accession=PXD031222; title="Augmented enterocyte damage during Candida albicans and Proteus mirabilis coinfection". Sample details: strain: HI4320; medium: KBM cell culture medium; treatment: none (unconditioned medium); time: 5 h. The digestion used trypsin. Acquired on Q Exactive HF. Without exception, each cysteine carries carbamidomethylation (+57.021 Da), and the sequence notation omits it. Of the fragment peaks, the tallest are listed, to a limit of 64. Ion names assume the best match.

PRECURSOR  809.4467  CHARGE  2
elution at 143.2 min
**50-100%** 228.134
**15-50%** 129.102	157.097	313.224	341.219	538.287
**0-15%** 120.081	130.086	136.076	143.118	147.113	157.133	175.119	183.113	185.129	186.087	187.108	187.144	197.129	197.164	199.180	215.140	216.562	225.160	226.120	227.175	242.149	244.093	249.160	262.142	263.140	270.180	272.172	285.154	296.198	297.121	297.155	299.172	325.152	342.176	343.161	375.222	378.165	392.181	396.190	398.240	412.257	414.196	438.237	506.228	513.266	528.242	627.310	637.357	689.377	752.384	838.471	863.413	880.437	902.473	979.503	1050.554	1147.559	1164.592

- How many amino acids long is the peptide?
  A total of 15 residues.

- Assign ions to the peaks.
  y1 +K at 147.11, y2 +D at 262.14, y3 +L at 375.22, y4 +Y at 538.29, y5 +V at 637.36, y6 +D at 752.38, y7 +Q at 880.44, y8 +V at 979.50, y9 +A at 1050.55, y10 +N at 1164.59, b2 +GV at 157.10, b3 +A at 228.13, b4 +L at 341.22, y1-NH3 at 130.09, y7-NH3 at 863.41, y10-NH3 at 1147.56, a2 at 129.10, a4 at 313.22, int(AL-CO) at 157.13, int(AL) at 185.13, int(NA) at 186.09, int(LI-CO) at 199.18, int(LI) at 227.18, int(QD) at 244.09, int(VY) at 263.14, int(NAV) at 285.15, int(INA) at 299.17, int(VQD) at 343.16, int(DVY) at 378.17, int(YLD) at 392.18, int(INAV) at 398.24, int(ALIN) at 412.26, int(AVQD) at 414.20, int(QDVY) at 506.23, Imm-Y at 136.08

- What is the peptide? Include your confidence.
  1) GVALINAVQDVYLDK [0.99]

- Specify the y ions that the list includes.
  y1, y2, y3, y4, y5, y6, y7, y8, y9 and y10.

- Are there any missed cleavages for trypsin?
  No, none.

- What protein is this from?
  Fructose-bisphosphate aldolase class 1 (fbaB, B4EYA6, Proteus mirabilis), residues 330 to 344.